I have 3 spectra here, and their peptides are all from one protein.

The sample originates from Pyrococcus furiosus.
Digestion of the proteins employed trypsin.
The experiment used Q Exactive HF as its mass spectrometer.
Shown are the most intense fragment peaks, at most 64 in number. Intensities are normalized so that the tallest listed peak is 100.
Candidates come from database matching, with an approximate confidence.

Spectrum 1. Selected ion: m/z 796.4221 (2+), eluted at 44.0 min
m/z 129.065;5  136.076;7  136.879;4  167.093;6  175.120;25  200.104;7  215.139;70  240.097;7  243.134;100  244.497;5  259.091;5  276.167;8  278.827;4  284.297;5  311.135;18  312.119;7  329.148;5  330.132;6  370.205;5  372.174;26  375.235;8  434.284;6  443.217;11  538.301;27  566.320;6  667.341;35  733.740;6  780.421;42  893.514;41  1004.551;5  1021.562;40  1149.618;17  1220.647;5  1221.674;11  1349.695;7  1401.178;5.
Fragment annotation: 136.08 = immonium Y | 175.12 = y1 | 200.10 = int AQ | 215.14 = a2 | 243.13 = b2 | 259.09 = int EE | 276.17 = y2 | 311.14 = int EAQ-H2O | 312.12 = int EEA-H2O | 329.15 = int EAQ | 330.13 = int EEA | 372.17 = b3 | 375.24 = y3 | 443.22 = b4 | 538.30 = y4 | 566.32 = y9-H2O++ | 667.34 = y5 | 780.42 = y6 | 893.51 = y7 | 1004.55 = y8-NH3 | 1021.56 = y8 | 1149.62 = y9 | 1220.65 = y10 | 1349.70 = y11
Rank 1: LEEAQQIIEYVTR
Probability: 99%

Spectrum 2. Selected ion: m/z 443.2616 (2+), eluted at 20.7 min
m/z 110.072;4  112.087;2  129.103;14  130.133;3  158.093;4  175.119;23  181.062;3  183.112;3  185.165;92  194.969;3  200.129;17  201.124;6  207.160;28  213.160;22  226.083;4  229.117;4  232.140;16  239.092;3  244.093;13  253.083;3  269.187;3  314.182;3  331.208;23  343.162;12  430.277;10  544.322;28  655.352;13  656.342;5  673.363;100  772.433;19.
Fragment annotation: 112.09 = immonium R-NH3 | 158.09 = y1-NH3 | 175.12 = y1 | 185.17 = a2 | 201.12 = int VE-CO | 213.16 = b2 | 226.08 = int EN-H2O | 229.12 = int VE | 232.14 = y2 | 244.09 = int EN | 314.18 = y3-NH3 | 331.21 = y3 | 343.16 = int VEN | 430.28 = y4 | 544.32 = y5 | 655.35 = y6-H2O | 656.34 = y6-NH3 | 673.36 = y6 | 772.43 = y7
Rank 1: LVENVVGR
Probability: 99%

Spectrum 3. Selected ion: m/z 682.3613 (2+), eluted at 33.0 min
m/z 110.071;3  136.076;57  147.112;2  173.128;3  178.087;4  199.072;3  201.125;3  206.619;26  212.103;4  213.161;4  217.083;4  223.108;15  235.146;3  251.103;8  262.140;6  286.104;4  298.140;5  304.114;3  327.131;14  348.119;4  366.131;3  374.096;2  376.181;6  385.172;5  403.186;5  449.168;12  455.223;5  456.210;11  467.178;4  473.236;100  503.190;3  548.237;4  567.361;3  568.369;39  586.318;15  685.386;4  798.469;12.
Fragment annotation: 136.08 = immonium Y | 147.11 = y1 | 173.13 = int TV-CO | 199.07 = int DT-H2O | 201.13 = int TV | 212.10 = int PN | 213.16 = int VI | 217.08 = int DT | 223.11 = a2 | 251.10 = b2 | 262.14 = y2 | 286.10 = int SDT-H2O | 304.11 = int SDT | 327.13 = int PND | 348.12 = b3-H2O | 366.13 = b3 | 376.18 = y3 | 449.17 = b4-H2O | 455.22 = y4-H2O | 456.21 = y4-NH3 | 467.18 = b4 | 473.24 = y4 | 548.24 = b5-H2O | 586.32 = y5 | 685.39 = y6 | 798.47 = y7
Rank 1: YSDTVIVIPNDK
Probability: 99%

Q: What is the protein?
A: Cell division protein FtsZ 1 (ftsZ1, Q8TZK3).

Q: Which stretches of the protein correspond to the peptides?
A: LVENVVGR (4-11), YSDTVIVIPNDK (187-198), LEEAQQIIEYVTR (300-312).

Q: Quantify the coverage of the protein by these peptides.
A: Coverage: 33 of 372 residues, 9%.